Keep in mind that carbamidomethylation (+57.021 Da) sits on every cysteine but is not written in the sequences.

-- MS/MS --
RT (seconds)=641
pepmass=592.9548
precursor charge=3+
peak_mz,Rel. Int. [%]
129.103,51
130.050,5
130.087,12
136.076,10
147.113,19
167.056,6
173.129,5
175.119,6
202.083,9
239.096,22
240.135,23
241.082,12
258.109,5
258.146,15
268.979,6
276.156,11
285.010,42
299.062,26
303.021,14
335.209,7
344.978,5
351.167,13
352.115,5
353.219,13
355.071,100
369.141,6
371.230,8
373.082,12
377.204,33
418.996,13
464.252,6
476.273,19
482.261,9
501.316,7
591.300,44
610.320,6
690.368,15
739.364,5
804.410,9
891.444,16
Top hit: EKIEQEESNVDVTEK
Assignment confidence: confident
PTMs: none; Calculated mass: 1775.8425 Da; Error: +0.0 ppm; Bonds covered: 10 of 14; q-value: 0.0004; Precursor neutral mass: 1775.843 Da
Fragment matches: 129.103 = y1-H2O+; 591.300 = y5+; 377.204 = y3+; 240.135 = b2-H2O+; 147.113 = y1+; 476.273 = y4+; 891.444 = y8+; 690.368 = y6+; 258.146 = b2+; 353.219 = b3-H2O+; 130.087 = y1-NH3+; 276.156 = y2+; 804.410 = y7+; 482.261 = b4-H2O+; 371.230 = b3+; 610.320 = b5-H2O+; 739.364 = b6-H2O+

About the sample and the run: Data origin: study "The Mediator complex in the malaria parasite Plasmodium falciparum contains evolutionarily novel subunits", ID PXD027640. Organism(s): Plasmodium falciparum 3D7. The study asks whether Plasmodium falciparum has a Mediator complex. It identifies interaction partners of the conserved Mediator subunit PfMed31 by co-immunoprecipitation of HA-tagged PfMed31 from parasites, followed by mass spectrometry. Only one pull-down run is deposited. Recorded for this sample: strain: 3D7; genotype: PfMed31 HA-tagged; treatment: bait: PfMed31-HA. The digest was prepared with trypsin. Spectra from Q Exactive.